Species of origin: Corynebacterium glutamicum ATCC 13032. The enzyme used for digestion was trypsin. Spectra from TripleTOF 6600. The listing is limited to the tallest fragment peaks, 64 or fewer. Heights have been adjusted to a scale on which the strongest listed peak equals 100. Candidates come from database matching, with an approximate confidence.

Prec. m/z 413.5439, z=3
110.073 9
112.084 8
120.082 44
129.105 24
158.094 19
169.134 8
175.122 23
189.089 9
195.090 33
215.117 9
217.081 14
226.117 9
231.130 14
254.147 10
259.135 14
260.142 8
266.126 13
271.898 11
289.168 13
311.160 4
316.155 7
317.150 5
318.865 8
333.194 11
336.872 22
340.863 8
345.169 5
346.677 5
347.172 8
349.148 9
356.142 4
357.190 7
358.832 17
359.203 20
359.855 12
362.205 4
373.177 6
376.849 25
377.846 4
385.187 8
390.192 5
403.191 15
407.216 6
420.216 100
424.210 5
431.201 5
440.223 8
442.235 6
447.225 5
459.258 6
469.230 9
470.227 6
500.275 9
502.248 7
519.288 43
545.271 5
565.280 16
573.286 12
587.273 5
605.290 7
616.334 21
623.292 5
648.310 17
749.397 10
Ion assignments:
- y1+, 175.122
- y3+, 333.194
- y4+, 420.216
- y5+, 519.288
- y6+, 616.334
- b2+, 260.142
- b3+, 347.172
- b5+, 623.292
- y1-NH3+, 158.094
- y2-NH3+, 259.135
- y3-NH3+, 316.155
- y4-NH3+, 403.191
- Imm-F, 120.082
Sequences that fit: {"MKSEFPVSGTR": "99%"}
Calculated monoisotopic mass: 1237.6125 Da
Intensity explained: 38%
Backbone bonds with an ion: 7 of 10
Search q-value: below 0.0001
Source protein: tRNA threonylcarbamoyladenosine biosynthesis protein TsaE (Cgl0589, Q8NSS9)
Order not fixed by the main ion series: M1-K2, E4-F5, G9-T10